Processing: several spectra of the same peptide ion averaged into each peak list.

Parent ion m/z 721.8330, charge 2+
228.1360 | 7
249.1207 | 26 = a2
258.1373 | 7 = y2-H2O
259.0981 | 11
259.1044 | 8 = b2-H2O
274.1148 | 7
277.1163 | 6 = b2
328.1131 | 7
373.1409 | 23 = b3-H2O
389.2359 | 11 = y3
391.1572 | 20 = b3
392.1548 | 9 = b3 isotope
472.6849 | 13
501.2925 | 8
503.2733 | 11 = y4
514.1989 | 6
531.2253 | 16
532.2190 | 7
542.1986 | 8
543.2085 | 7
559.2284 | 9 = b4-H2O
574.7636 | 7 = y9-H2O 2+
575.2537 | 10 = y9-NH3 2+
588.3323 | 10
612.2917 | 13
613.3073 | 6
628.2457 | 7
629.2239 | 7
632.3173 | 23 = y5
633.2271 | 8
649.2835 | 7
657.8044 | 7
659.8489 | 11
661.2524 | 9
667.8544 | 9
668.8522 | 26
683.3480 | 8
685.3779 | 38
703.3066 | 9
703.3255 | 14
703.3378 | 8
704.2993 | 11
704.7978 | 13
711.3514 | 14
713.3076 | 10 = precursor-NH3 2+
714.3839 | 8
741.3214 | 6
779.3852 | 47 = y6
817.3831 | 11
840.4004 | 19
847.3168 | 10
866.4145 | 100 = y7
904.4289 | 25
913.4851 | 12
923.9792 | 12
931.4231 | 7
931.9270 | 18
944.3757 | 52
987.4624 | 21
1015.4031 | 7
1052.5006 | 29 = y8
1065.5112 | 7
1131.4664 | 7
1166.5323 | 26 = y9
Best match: EFNWSFENLEK [99%]
Chemical formula: C67H91N15O21; Theoretical neutral mass: 1441.6514 Da; Backbone bonds with an ion: 7 of 10; Order not fixed by the main ion series: E1-F2, L9-K11

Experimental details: Source species: Zea mays. Fragmentation | CID.